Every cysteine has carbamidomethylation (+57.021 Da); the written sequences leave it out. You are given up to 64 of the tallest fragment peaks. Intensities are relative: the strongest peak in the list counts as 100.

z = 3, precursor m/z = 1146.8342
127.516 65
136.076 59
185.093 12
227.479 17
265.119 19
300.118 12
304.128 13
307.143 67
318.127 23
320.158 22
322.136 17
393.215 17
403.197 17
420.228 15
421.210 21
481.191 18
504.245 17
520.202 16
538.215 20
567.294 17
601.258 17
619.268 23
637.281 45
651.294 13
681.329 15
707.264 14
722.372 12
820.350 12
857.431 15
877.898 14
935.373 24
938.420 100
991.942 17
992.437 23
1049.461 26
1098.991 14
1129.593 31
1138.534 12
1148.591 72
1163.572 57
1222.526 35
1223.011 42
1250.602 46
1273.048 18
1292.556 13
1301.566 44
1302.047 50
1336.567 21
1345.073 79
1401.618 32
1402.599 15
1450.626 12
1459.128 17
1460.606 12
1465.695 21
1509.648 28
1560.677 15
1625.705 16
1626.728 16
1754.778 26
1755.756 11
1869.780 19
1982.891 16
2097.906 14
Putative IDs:
- VGYTTDISGTSCVDLDECSQSPKPCNFICK: 99%
Mods: only the fixed ones
Formula: C142H224N38O53S4
Intensity explained: 68%
Bonds covered: 22 of 29
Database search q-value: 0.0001
Precursor neutral mass: 3437.481 Da
Marked peaks: 136.076 -> immonium Y; 185.093 -> internal-SP; 265.119 -> internal-YT; 300.118 -> internal-TTD-H2O; 307.143 -> y2; 318.127 -> internal-TTD; 320.158 -> b3; 393.215 -> a4; 403.197 -> b4-H2O; 420.228 -> y3; 421.210 -> b4; 481.191 -> internal-YTTD; 504.245 -> b5-H2O; 567.294 -> y4; 619.268 -> b6-H2O; 637.281 -> b6; 681.329 -> y5; 877.898 -> y14++; 938.420 -> y7; 991.942 -> y16++; 992.437 -> y16++ 13C; 1049.461 -> y17++; 1098.991 -> y18++; 1163.572 -> y9; 1222.526 -> y20++; 1250.602 -> y10; 1273.048 -> y21++; 1292.556 -> y22-H2O++; 1301.566 -> y22++; 1336.567 -> y23-NH3++; 1345.073 -> y23++; 1401.618 -> y24++; 1450.626 -> y25-NH3++; 1459.128 -> y25++; 1465.695 -> y12; 1509.648 -> y26++; 1625.705 -> y13; 1754.778 -> y14; 1869.780 -> y15; 1982.891 -> y16; 2097.906 -> y17

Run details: Species: Bos taurus. The sample: strain: Holstein; material: rumen epithelium. Proteolysis was carried out with trypsin. MS/MS on Q Exactive HF, fragmentation by HCD.